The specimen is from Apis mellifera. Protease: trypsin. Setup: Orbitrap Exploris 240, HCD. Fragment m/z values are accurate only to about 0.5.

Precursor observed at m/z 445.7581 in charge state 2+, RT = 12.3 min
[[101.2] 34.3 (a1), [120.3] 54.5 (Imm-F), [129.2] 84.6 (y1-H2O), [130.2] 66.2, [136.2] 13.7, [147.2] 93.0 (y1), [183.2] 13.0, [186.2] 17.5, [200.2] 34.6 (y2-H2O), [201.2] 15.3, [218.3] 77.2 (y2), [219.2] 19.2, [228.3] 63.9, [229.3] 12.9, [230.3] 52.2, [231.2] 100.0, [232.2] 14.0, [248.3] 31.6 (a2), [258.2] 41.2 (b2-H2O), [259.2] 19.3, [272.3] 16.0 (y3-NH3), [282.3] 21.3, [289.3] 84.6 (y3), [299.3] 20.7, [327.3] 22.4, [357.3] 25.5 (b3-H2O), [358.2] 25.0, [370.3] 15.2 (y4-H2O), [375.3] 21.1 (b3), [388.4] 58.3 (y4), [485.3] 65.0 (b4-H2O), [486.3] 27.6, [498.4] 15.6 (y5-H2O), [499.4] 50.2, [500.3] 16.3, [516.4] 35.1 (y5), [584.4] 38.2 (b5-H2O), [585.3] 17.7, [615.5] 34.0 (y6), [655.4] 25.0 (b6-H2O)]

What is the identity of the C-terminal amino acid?
Lysine, symbol K.

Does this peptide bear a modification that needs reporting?
Nope.

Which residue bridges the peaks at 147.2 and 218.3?
The observed gap, 71.1, agrees with the residue mass of alanine (A), 71.0.

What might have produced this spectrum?
QFVQVAAK 99%

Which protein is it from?
Apolipophorins (LOC408961, A0A7M7SQ18), residues 3328 to 3335.